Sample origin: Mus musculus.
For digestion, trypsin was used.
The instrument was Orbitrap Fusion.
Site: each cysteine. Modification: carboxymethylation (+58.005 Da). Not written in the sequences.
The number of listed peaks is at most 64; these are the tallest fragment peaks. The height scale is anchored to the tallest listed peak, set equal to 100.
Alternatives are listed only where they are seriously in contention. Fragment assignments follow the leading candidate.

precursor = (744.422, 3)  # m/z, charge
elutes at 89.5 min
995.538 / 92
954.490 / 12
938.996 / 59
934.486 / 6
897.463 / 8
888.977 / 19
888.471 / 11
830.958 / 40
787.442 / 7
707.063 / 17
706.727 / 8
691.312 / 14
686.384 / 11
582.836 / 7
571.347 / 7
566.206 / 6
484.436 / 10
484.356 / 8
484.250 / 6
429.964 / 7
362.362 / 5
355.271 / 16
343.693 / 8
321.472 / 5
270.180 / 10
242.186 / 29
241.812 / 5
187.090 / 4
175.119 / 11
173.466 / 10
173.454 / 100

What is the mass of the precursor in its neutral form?
2230.244 Da. Working: subtract the proton mass 1.00728 from the m/z, then multiply by 3.

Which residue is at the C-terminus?
R, arginine.

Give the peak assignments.
175.12 -> y1 +R, 686.38 -> y6, 343.69 -> y6²⁺, 954.49 -> y9 +GPN, 787.44 -> y15²⁺, 830.96 -> y16²⁺ +S, 888.47 -> y17²⁺ +D, 939.00 -> y18²⁺ +T, 995.54 -> y19²⁺ +I, 706.73 -> y20³⁺ +K, 242.19 -> b2 +LK, 355.27 -> b3 +I, 571.35 -> b5 +TD, 582.84 -> b11²⁺, 707.06 -> y20³⁺ iso1, 888.98 -> y17²⁺ iso1

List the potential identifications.
LKITDSGPRVPIGPNPVLSDR
Assignment confidence: 0.99